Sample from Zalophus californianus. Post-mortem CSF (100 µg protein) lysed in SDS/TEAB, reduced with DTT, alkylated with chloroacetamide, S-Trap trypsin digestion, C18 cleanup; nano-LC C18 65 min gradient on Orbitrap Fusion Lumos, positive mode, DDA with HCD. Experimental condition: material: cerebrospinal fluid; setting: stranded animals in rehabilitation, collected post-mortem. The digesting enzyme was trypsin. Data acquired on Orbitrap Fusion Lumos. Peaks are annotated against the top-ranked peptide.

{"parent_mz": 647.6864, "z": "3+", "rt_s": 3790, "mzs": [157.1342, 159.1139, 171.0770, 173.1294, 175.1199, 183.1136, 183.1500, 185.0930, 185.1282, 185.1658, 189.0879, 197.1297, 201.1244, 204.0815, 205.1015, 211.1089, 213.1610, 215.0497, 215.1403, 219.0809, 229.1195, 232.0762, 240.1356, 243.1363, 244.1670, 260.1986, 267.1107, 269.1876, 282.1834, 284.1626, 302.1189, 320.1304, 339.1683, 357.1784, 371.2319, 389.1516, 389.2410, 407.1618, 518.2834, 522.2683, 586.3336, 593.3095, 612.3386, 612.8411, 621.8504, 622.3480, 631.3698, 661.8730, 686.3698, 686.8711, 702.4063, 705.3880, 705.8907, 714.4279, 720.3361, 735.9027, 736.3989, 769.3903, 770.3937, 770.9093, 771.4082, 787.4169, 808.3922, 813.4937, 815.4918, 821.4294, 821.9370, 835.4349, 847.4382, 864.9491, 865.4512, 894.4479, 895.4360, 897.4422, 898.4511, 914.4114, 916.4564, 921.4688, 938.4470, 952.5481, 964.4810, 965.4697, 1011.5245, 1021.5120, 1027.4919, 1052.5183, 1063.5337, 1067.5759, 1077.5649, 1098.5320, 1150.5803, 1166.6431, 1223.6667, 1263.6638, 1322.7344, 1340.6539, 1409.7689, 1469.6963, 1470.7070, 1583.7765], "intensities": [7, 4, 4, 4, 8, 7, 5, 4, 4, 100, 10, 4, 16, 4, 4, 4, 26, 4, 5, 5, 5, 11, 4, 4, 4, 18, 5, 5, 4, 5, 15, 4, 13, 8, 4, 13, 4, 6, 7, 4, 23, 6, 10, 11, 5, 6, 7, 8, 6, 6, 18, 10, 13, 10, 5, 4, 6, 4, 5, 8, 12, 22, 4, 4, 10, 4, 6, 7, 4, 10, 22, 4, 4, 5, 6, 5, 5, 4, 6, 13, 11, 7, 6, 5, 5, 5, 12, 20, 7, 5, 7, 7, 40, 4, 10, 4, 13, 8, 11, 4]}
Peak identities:
260.1986  y2 +IK
389.2410  y3 +E
518.2834  y4 +E
631.3698  y5 +L
702.4063  y6 +A
815.4918  y7 +L
952.5481  y8 +H
1067.5759  y9 +D
1166.6431  y10 +V
1223.6667  y11 +G
612.3386  y11^2
1322.7344  y12 +V
661.8730  y12^2
1409.7689  y13 +S
705.3880  y13^2
770.9093  y14^2 +M
821.4294  y15^2 +T
864.9491  y16^2 +S
213.1610  b2 +VI
371.2319  y3-H2O
282.1834  b3-H2O
185.1658  a2
302.1189  int. STM-H2O
320.1304  int. STM
407.1618  int. STMS
612.8411  y11^2 iso1
705.8907  y13^2 iso1
771.4082  y14^2 iso1
821.9370  y15^2 iso1
Matches:
- VISTMSVGVDHLALEEIK | 99%
PTMs: none
Elemental formula: C85H145N21O28S
Matched intensity: 47%
Cleavages seen: 15 of 17
Precursor neutral mass: 1940.037 Da
Residues whose order the peaks leave open: V1-I2, I17-K18